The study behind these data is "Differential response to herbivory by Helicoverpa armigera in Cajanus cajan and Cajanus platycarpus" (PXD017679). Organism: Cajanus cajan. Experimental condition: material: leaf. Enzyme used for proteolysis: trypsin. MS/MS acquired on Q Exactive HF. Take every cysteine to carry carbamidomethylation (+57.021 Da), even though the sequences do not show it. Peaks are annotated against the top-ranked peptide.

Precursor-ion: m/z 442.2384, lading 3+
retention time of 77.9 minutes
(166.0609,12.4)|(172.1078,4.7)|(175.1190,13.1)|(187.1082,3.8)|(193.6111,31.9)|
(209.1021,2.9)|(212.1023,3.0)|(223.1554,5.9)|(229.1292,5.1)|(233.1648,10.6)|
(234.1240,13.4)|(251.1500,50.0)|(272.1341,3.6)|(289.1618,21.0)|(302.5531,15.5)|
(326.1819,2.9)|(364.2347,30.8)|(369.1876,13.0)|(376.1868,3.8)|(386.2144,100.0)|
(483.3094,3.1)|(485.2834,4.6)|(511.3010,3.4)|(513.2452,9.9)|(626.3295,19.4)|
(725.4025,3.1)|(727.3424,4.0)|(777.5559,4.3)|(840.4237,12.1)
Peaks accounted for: 175.1190 y1+ +R, 289.1618 y3+ +GG, 386.2144 y4+ +P, 193.6111 y4++, 485.2834 y5+ +V, 251.1500 b2+ +IH, 364.2347 b3+ +L, 511.3010 b4+ +F, 626.3295 b5+ +D, 725.4025 b6+ +V, 840.4237 b7+ +D, 272.1341 y3-NH3+, 369.1876 y4-NH3+, 223.1554 a2+, 483.3094 a4+, 212.1023 internal PGG, 376.1868 internal LFD, 513.2452 internal HLFD
Best match: IHLFDVDVPGGR, very high, 99%
Modifications: none | Elemental formula: C60H93N17O17 | Theoretical neutral mass: 1323.6935 Da | Error: -0.1 ppm | Matched intensity: 81% | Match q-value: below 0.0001 | Protein's organism: Cajanus cajan